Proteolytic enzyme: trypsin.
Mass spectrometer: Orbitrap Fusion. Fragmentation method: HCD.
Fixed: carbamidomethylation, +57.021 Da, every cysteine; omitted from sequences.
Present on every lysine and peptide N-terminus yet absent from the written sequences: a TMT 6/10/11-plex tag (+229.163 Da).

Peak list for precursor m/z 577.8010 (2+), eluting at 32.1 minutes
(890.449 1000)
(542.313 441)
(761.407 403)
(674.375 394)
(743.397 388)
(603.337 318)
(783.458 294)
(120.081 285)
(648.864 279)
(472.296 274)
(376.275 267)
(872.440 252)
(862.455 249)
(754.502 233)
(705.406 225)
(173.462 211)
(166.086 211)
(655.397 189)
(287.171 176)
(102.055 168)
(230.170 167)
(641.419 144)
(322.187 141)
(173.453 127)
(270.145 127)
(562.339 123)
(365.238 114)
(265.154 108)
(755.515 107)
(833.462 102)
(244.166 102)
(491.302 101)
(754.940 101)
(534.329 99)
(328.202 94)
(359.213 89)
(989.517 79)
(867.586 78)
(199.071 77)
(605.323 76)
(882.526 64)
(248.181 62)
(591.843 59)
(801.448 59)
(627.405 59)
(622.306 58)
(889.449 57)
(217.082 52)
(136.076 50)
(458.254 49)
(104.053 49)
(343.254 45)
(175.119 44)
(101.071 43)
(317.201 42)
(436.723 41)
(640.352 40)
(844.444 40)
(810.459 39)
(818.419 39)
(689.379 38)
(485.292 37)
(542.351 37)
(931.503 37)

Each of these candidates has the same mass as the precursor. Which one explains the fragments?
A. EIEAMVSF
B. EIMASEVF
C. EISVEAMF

(B)

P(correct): 0.99
Annotated peaks:
- Imm-E, 102.055
- Imm-M, 104.053
- Imm-F, 120.081
- y1, 166.086
- internal SE-H2O, 199.071
- internal SE, 217.082
- whole tag, 230.170
- y2, 265.154
- b1, 359.213
- b2, 472.296
- b3, 603.337
- b4, 674.375
- b5-H2O, 743.397
- b5, 761.407
- a6, 862.455
- b6-H2O, 872.440
- b6, 890.449
- b7, 989.517